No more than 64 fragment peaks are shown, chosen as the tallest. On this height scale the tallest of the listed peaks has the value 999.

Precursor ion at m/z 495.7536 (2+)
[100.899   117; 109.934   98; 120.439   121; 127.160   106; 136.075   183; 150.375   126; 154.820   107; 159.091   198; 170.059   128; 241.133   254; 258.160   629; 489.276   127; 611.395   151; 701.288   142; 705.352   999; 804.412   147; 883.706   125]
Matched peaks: 489.276: y5, 705.352: y7, 804.412: y8, 258.160: a2, 159.091: W immonium
Plausible peptides:
1) WVSESGGLR 0.90
PTMs: none
Molecular formula: C43H67N13O14
Mass error: -0.4 ppm
Intensity explained: 56%
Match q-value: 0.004
Neutral mass: 989.493 Da
Order taken from the database: S3-E4, S5-R9

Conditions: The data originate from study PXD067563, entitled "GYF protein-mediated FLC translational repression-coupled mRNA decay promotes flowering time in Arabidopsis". The specimen is from Arabidopsis thaliana. Seedling protein extract pulled down with GFP-Trap agarose, on-bead trypsin digestion, C18 ZipTip desalting, LC-MS/MS on Orbitrap Eclipse. Proteolysis was carried out with trypsin. Acquisition: HCD on Orbitrap Eclipse.